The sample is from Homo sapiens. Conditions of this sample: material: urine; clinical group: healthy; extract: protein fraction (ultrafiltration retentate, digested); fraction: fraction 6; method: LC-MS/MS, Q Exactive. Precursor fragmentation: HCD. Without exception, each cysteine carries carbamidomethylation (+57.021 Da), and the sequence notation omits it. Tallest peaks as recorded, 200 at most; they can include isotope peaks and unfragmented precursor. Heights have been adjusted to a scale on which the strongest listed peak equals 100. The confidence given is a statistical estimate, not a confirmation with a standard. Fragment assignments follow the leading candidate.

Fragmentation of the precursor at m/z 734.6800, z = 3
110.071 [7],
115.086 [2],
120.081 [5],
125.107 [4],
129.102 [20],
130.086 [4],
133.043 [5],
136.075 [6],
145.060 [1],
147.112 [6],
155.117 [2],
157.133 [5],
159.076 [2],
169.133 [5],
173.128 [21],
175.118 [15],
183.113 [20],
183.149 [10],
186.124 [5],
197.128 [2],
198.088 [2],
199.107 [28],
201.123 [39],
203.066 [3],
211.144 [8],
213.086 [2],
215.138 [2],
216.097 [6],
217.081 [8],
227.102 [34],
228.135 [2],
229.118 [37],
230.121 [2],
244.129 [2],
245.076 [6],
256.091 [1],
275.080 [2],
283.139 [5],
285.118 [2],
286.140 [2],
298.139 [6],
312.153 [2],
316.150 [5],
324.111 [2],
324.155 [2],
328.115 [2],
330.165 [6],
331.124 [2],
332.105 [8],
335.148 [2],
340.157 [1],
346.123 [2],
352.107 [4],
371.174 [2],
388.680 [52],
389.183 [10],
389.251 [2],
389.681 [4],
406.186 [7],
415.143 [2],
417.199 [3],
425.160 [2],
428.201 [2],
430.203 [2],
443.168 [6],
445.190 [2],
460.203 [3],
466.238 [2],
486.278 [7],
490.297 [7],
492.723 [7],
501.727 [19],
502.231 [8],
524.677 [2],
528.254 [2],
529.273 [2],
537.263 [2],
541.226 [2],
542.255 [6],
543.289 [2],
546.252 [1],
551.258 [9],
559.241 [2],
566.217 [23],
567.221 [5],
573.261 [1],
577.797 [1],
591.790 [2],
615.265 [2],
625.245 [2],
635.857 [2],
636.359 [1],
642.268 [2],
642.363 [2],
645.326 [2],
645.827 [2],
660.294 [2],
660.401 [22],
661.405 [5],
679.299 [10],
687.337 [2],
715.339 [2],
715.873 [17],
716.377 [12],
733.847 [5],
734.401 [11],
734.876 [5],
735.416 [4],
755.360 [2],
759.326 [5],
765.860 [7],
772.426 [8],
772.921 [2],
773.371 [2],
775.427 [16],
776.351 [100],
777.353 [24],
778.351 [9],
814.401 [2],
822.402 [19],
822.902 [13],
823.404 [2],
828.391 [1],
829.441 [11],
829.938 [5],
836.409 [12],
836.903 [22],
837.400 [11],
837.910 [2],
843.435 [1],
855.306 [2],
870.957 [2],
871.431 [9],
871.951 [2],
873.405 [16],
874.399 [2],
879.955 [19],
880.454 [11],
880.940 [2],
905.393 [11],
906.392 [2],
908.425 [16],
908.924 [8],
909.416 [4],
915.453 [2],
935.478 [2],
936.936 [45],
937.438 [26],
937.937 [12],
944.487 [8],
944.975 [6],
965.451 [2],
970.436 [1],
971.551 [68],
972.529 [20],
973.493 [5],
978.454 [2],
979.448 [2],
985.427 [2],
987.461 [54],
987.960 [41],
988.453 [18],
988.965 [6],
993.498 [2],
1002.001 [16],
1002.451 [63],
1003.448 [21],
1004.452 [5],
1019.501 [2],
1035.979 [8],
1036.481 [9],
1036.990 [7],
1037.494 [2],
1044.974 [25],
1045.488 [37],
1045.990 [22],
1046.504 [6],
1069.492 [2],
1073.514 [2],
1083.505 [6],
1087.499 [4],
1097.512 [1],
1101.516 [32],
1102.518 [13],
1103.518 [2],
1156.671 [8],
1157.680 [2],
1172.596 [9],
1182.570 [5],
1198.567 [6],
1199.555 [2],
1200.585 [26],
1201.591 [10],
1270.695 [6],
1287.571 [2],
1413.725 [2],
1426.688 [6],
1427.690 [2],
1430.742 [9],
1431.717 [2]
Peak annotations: 175.118 y1, 335.148 y2, 406.186 y3, 566.217 y4, 679.299 y5, 340.157 y5 2+, 776.351 y6, 388.680 y6 2+, 905.393 y7, 1002.451 y8, 501.727 y8 2+, 1287.571 y11, 765.860 y13 2+, 822.402 y14 2+, 908.425 y16 2+, 936.936 y17 2+, 987.461 y18 2+, 1044.974 y19 2+, 229.118 b2, 330.165 b3, 915.453 b9, 1101.516 b11, 551.258 b11 2+, 1200.585 b12, 1426.688 b14, 759.326 y6-NH3, 985.427 y8-NH3, 492.723 y8-H2O 2+, 978.454 y18-H2O 2+, 312.153 b3-H2O, 541.226 b6-H2O, 1083.505 b11-H2O, 542.255 b11-H2O 2+, 1182.570 b12-H2O, 591.790 b12-H2O 2+, 201.123 a2, 1073.514 a11, 1172.596 a12, 159.076 int(TG), 169.133 int(VP-CO), 183.149 int(PL-CO), 197.128 int(VP), 198.088 int(TGG-H2O), 199.107 int(PE-CO), 211.144 int(PL), 216.097 int(TGG), 217.081 int(DT), 227.102 int(PE), 286.140 int(GDL), 298.139 int(DLS-H2O), 316.150 int(DLS), 324.155 int(PEP), 331.124 int(DTGG), 371.174 int(PLC), 430.203 int(SRGE), 133.043 imm. C(cam), 230.121 b2 isotope, 389.183 y6 2+ isotope, 389.681 y6 2+ 2nd isotope, 502.231 y8 2+ isotope, 567.221 y4 isotope, 777.353 y6 isotope, 778.351 y6 2nd isotope, 822.902 y14 2+ isotope, 823.404 y14 2+ 2nd isotope, 906.392 y7 isotope, 908.924 y16 2+ isotope, 937.438 y17 2+ isotope, 937.937 y17 2+ 2nd isotope, 987.960 y18 2+ isotope, 1003.448 y8 isotope, 1004.452 y8 2nd isotope, 1102.518 b11 isotope, 1103.518 b11 2nd isotope, 1201.591 b12 isotope, 1427.690 b14 isotope
Possible peptides: {"LDTGGDLSRGEVPEPLCACR": "secure"}
Formula: C89H148N28O33S2; Theoretical neutral mass: 2201.0205 Da; Intensity explained: 57%; Species: Homo sapiens